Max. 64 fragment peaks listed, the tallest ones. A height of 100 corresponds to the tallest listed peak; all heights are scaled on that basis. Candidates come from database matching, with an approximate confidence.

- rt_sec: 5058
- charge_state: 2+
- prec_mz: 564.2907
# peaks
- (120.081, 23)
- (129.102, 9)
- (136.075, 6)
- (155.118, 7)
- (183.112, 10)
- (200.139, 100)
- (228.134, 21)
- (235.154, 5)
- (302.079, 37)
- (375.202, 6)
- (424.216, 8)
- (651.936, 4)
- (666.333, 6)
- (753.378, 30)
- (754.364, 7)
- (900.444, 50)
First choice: NLFSLENYK (almost certain)
PTMs: none
Elemental formula: C52H78N12O16
Calculated mass: 1126.5659 Da
Protein match: DNA polymerase III polC-type (BSQ49_08625, A0A3Q8C9X3)
Protein's organism: Liquorilactobacillus hordei
Order not shown by the fragments: N1-L2, S4-E6, N7-K9
Ions assigned:
ion	m/z
F immonium	120.08
y1-H2O	129.10
Y immonium	136.08
a2	200.14
b2	228.13
b3	375.20
y3	424.22
y6	753.38
y7	900.44

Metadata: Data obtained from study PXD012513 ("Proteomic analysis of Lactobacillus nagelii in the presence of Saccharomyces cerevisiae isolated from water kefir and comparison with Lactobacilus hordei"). Recorded for this sample: organism: Liquorilactobacillus hordei; strain: TMW 1.1822; material: whole culture cells; treatment: none (single culture); time: 10 hour; medium: water kefir medium. The digest was prepared with trypsin. Which instrument and fragmentation? Q Exactive HF and HCD.